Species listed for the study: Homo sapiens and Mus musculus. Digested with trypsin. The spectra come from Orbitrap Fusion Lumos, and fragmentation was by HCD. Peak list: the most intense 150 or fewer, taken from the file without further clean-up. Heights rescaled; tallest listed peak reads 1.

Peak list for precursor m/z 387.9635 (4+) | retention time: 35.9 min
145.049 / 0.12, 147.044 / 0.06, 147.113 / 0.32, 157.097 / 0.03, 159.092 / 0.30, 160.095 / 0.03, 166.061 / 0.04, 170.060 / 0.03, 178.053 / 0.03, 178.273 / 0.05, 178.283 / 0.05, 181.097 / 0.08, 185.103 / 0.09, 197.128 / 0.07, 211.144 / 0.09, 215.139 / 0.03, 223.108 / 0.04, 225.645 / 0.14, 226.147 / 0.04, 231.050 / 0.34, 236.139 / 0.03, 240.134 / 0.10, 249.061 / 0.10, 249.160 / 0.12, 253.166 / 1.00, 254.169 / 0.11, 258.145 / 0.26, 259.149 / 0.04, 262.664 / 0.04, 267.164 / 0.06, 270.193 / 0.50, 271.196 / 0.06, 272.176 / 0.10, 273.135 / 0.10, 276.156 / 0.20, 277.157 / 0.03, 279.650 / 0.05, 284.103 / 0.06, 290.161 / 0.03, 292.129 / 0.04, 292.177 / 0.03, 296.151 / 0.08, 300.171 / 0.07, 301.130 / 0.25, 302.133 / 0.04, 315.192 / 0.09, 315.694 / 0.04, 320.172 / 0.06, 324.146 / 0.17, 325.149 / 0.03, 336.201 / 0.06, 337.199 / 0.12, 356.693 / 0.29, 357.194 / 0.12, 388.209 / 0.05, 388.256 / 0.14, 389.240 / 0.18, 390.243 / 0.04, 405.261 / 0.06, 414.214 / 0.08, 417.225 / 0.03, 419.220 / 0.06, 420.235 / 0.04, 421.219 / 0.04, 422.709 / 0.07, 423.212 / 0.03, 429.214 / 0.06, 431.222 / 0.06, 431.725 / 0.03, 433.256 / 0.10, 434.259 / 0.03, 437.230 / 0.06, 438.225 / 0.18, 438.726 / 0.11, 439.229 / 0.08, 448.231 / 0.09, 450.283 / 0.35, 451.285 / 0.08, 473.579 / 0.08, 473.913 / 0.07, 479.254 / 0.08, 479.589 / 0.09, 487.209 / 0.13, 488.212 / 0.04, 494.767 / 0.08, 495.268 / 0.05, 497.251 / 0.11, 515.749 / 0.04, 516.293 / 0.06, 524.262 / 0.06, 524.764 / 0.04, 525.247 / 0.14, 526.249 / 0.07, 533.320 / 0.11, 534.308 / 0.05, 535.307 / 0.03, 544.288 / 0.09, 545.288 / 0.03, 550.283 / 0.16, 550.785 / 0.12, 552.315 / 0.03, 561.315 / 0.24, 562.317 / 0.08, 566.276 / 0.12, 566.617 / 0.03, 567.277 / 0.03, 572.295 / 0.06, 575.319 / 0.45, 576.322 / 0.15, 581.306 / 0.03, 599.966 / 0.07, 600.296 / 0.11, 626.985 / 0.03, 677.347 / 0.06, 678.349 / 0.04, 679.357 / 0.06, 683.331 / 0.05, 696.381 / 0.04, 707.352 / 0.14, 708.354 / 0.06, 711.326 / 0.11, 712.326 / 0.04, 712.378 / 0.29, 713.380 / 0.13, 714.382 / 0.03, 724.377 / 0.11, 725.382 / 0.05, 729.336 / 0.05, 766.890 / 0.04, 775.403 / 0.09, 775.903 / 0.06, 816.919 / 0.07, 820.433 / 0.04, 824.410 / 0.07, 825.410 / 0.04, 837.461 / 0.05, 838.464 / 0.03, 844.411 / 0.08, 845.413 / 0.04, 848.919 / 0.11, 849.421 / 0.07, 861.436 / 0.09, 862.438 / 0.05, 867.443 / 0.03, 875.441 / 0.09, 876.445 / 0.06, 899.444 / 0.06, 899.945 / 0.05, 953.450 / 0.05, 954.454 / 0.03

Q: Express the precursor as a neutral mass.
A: 1547.825 Da, where the mass equals 4 times (m/z − 1.00728).

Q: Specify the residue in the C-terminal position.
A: K, lysine.

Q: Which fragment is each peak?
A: 147.113: y1 +K, 276.156: y2 +E, 575.319: y4 +WL, 712.378: y5 +H, 356.693: y5++, 875.441: y6 +Y, 438.225: y6++, 494.767: y7++ +L, 479.254: y10+++ +RYQ, 270.193: b2 +LR, 433.256: b3 +Y, 561.315: b4 +Q, 837.461: b6 +LY, 258.145: y2-H2O, 279.650: y4-NH3++, 429.214: y6-H2O++, 550.283: y8-NH3++, 253.166: b2-NH3, 544.288: b4-NH3, 820.433: b6-NH3, 572.295: b8-NH3++, 405.261: a3, 533.320: a4, 249.160: int(LY-CO), 272.176: int(WL-CO), 273.135: int(YH-CO), 277.157: int(LY), 292.129: int(YQ), 292.177: int(RY-CO), 296.151: int(HW-CO), 300.171: int(WL), 301.130: int(YH), 320.172: int(RY), 324.146: int(HW), 414.214: int(LYH), 437.230: int(HWL), 448.231: int(RYQ), 487.209: int(YHW), 566.276: int(HWLE), 600.296: int(LYHW), 159.092: imm W, 160.095: imm W iso1, 254.169: b2-NH3 iso1, 259.149: y2-H2O iso1, 271.196: b2 iso1, 302.133: int(YH) iso1, 325.149: int(HW) iso1, 357.194: y5++ iso1, 434.259: b3 iso1, 438.726: y6++ iso1, 439.229: y6++ iso2, 479.589: y10+++ iso1, 488.212: int(YHW) iso1, 495.268: y7++ iso1, 545.288: b4-NH3 iso1, 550.785: y8-NH3++ iso1, 562.317: b4 iso1, 567.277: int(HWLE) iso1, 576.322: y4 iso1, 713.380: y5 iso1, 714.382: y5 iso2, 838.464: b6 iso1, 876.445: y6 iso1

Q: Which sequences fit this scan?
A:
1) LRYQLYHWLEK	confident